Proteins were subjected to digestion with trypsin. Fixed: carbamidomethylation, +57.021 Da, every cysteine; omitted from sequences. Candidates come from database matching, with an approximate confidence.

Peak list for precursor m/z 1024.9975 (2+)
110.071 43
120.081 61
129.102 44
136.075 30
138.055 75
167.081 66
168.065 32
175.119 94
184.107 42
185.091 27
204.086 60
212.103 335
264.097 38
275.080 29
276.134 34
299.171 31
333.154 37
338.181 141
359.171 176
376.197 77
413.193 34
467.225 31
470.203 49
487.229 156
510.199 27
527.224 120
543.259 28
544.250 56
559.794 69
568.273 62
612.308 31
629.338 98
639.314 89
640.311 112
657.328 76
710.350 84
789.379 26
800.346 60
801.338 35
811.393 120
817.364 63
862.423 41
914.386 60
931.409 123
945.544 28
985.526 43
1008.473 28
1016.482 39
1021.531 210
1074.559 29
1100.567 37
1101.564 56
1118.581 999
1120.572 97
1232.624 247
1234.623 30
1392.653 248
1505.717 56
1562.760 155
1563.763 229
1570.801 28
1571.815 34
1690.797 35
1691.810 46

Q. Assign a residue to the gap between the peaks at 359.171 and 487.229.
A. Difference 128.058, in line with glutamine (Q) (residue mass 128.059).

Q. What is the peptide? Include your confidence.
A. {"PNFQGLCNPPLTAATEYR": 0.99}

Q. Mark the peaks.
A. 175.12 = y1 | 338.18 = y2 | 467.23 = y3 | 568.27 = y4 | 639.31 = y5 | 710.35 = y6 | 811.39 = y7 | 1021.53 = y9 | 1118.58 = y10 | 559.79 = y10++ | 1232.62 = y11 | 1392.65 = y12 | 1562.76 = y14 | 212.10 = b2 | 359.17 = b3 | 487.23 = b4 | 544.25 = b5 | 657.33 = b6 | 817.36 = b7 | 931.41 = b8 | 1100.57 = y10-H2O | 1101.56 = y10-NH3 | 470.20 = b4-NH3 | 527.22 = b5-NH3 | 640.31 = b6-NH3 | 800.35 = b7-NH3 | 914.39 = b8-NH3 | 184.11 = a2 | 629.34 = a6 | 1016.48 = precursor-NH3++ | 275.08 = internal CN | 276.13 = internal FQ | 299.17 = internal QGL | 333.15 = internal FQG | 120.08 = Imm-F | 136.08 = Imm-Y | 1563.76 = y14 isotope

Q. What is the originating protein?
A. Uroplakin-3a (Upk3a, Q9JKX8), residues 146 to 163.

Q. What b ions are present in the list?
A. b2, b3, b4, b5, b6, b7 and b8.

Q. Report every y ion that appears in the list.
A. y1, y2, y3, y4, y5, y6, y7, y9, y10, y11, y12 and y14.

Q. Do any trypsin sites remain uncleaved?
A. Missed cleavages: none.